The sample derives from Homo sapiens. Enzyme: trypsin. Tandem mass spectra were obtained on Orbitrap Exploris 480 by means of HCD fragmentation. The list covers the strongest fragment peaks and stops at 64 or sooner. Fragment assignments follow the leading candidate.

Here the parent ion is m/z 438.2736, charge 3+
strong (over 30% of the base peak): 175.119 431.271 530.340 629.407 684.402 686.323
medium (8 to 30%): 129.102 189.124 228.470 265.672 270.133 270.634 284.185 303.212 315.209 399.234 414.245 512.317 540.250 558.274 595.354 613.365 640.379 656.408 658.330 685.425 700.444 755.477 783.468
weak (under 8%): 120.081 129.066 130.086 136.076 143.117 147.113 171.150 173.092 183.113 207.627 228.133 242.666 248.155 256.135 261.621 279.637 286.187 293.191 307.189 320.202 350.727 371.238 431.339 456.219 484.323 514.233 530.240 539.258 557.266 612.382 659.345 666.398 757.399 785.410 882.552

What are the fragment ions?
175.119 (y(1)+ +R), 303.212 (y(2)+ +K), 431.271 (y(3)+ +Q), 530.340 (y(4)+ +V), 265.672 (y(4)++), 629.407 (y(5)+ +V), 315.209 (y(5)++), 700.444 (y(6)+ +A), 350.727 (y(6)++), 399.234 (b(3)+ +IRE), 512.317 (b(4)+ +L), 613.365 (b(5)+ +T), 307.189 (b(5)++), 684.402 (b(6)+ +A), 783.468 (b(7)+ +V), 286.187 (y(2)-NH3+), 414.245 (y(3)-NH3+), 207.627 (y(3)-NH3++), 612.382 (y(5)-NH3+), 595.354 (b(5)-H2O+), 666.398 (b(6)-H2O+), 371.238 (a(3)+), 484.323 (a(4)+), 656.408 (a(6)+), 755.477 (a(7)+), 173.092 (internal TA), 228.133 (internal VQ)

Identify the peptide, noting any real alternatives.
IRELTAVVQKR
Probability correct: 99%

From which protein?
Small ribosomal subunit protein uS3 (RPS3, P23396), residues 66 to 76.

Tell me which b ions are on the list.
b3, b4, b5, b6 and b7.